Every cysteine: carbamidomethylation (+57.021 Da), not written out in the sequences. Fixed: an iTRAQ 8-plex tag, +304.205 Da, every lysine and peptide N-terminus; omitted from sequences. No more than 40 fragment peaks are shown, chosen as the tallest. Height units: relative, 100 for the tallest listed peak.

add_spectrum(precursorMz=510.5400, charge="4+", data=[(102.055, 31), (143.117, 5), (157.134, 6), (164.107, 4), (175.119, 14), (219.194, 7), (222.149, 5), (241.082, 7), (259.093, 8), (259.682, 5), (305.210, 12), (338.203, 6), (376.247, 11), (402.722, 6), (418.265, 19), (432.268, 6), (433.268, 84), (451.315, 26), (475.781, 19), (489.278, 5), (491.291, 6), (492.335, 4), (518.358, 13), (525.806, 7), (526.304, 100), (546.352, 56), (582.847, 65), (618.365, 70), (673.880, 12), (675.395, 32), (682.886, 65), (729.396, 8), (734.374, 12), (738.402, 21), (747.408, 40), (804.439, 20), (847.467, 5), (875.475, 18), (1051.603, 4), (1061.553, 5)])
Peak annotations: 175.119 is y1, 418.265 is y4++, 475.781 is y5++, 1051.603 is y6, 526.304 is y6++, 582.847 is y7++, 618.365 is y8++, 682.886 is y9++, 747.408 is y10++, 376.247 is b1, 433.268 is b2, 546.352 is b3, 675.395 is b4, 804.439 is b5, 875.475 is b6, 673.880 is y9-H2O++, 738.402 is y10-H2O++, 518.358 is a3, 241.082 is int EE-H2O, 259.093 is int EE, 102.055 is imm(E), 305.210 is whole tag
Proposed peptides:
1. AGIEEAITDLKDR: probable
Modifications: only the fixed ones; Matched intensity: 85%; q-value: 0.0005; Source protein: Histone linker H1 (H1, B7FX66); Measured neutral mass: 2038.131 Da; Order taken from the database: L10-D12

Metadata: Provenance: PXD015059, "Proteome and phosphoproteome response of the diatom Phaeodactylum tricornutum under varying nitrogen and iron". Material from Phaeodactylum tricornutum was analysed. Experimental condition: material: cells. The digestion used trypsin. The peptides were measured on LTQ Orbitrap Velos.